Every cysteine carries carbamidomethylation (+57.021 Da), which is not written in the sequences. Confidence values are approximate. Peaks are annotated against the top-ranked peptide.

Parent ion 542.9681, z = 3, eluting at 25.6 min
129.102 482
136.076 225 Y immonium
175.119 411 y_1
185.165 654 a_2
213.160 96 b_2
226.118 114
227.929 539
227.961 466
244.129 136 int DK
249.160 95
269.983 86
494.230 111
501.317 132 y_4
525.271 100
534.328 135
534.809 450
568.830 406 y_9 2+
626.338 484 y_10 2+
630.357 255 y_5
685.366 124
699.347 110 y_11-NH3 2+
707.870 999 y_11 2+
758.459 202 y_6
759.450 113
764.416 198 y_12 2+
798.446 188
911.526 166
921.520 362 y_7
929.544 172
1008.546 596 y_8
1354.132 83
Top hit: VIYDKSYKENIVR 99%
Elemental formula: C74H119N19O22
Calculated mass: 1625.8777 Da
Share of listed intensity explained: 61%
Protein: UDP-glucuronosyltransferase (GW7_00415, G5ANL4)

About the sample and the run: The study's record names Mus musculus and Heterocephalus glaber. Proteolysis was carried out with trypsin. Spectra were acquired by HCD fragmentation; the instrument was Orbitrap Exploris 480.